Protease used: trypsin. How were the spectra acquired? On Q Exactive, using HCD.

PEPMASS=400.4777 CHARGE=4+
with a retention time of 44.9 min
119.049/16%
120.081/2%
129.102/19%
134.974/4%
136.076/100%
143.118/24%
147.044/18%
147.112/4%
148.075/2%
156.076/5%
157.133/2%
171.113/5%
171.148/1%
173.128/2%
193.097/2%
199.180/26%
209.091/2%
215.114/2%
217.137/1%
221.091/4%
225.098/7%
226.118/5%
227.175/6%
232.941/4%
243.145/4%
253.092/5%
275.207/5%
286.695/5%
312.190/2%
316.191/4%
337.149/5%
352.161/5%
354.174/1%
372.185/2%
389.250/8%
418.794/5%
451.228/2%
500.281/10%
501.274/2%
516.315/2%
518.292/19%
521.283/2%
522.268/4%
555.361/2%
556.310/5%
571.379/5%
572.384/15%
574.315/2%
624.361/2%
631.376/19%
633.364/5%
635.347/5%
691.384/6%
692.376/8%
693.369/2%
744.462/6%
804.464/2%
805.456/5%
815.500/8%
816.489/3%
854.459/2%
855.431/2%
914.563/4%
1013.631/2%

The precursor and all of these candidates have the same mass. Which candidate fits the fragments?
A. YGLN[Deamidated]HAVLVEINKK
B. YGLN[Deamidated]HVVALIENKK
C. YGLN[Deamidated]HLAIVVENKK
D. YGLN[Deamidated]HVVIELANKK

Option B, YGLN[Deamidated]HVVALIENKK. Looking at matched b and y ions, we get 8 for A, 13 for B, 7 for C and 8 for D.

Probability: 0.95
Peaks accounted for: y1 at 147.11; y2 at 275.21; y3 at 389.25; y4 at 518.29; y5 at 631.38; y5++ at 316.19; y6 at 744.46; y7 at 815.50; y8 at 914.56; y9 at 1013.63; y11++ at 633.36; b2 at 221.09; b8 at 855.43; y1-H2O at 129.10; y4-H2O at 500.28; y11-H2O++ at 624.36; a2 at 193.10; GL-CO internal at 143.12; GL internal at 171.11; LI-CO internal at 199.18; N[Deamidated]H-CO internal at 225.10; LI internal at 227.18; NK internal at 243.15; N[Deamidated]H internal at 253.09; N[Deamidated]HV internal at 352.16; ENK-H2O internal at 354.17; ENK internal at 372.19; N[Deamidated]HVV internal at 451.23; imm Y at 136.08